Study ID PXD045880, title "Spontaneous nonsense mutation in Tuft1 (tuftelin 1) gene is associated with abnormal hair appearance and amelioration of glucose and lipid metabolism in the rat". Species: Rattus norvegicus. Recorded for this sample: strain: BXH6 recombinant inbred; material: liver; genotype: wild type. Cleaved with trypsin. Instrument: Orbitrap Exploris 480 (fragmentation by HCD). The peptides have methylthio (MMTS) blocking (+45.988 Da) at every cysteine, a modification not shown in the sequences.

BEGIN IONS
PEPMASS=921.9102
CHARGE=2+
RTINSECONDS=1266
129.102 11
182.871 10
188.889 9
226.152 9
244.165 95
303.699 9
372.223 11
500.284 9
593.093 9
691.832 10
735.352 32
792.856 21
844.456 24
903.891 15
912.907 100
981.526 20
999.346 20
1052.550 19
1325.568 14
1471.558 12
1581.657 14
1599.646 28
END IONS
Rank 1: EEDSGSGEAHSASVQGAPK
Estimated probability: 99%
Modifications: none; Molecular formula: C73H115N23O33; Calculated monoisotopic mass: 1841.8028 Da; Mass error: +1.7 ppm; Share of listed intensity explained: 85%; Cleavages seen: 9 of 18; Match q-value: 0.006
Assignments: 129.102 [y1-18], 226.152 [y2-18], 244.165 [y2], 372.223 [y4], 500.284 [y5], 691.832 [y15(2+)], 735.352 [y16(2+)], 792.856 [y17(2+)], 844.456 [y9], 912.907 [parent-18(2+)], 981.526 [y10], 999.346 [b10], 1052.550 [y11], 1581.657 [b17-18], 1599.646 [b17]